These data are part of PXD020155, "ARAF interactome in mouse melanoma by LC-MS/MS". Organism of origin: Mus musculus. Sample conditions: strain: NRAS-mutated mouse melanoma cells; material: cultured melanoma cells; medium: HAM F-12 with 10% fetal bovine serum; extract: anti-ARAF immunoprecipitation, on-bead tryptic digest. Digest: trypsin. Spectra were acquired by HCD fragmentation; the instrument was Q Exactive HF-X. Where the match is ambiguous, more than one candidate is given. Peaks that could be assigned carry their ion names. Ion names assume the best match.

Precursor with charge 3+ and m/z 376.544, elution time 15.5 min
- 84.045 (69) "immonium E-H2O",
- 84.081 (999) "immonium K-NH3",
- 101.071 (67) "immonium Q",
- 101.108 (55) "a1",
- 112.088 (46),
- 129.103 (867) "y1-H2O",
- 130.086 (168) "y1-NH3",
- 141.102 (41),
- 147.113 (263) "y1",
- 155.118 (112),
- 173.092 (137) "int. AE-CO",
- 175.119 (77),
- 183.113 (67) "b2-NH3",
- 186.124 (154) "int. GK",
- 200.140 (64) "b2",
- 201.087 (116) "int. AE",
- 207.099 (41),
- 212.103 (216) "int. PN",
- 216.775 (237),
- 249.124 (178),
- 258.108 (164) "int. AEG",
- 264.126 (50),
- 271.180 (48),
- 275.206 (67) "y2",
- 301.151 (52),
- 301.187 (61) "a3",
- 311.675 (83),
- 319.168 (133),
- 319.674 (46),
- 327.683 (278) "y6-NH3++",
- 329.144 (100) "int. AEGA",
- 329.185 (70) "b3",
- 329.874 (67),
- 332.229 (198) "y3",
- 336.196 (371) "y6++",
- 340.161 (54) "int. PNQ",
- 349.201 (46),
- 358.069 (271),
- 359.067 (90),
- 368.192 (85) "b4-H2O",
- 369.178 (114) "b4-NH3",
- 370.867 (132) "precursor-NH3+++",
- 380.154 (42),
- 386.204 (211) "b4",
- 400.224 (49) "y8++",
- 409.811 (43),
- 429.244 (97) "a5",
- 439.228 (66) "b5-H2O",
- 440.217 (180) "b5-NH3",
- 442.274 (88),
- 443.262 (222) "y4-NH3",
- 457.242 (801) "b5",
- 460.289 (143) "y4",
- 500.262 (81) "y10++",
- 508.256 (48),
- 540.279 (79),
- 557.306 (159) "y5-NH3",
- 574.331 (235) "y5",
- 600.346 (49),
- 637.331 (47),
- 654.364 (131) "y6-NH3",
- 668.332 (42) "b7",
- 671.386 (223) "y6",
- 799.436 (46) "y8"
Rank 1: KAEGAPNQGKK (confident)
Formula: C47H82N16O16; Calculated mass: 1126.6095 Da; Matched intensity: 79%; Bond coverage: 10 of 10; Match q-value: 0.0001; Species: Mus musculus; Observed mass: 1126.610 Da; Order not shown by the fragments: none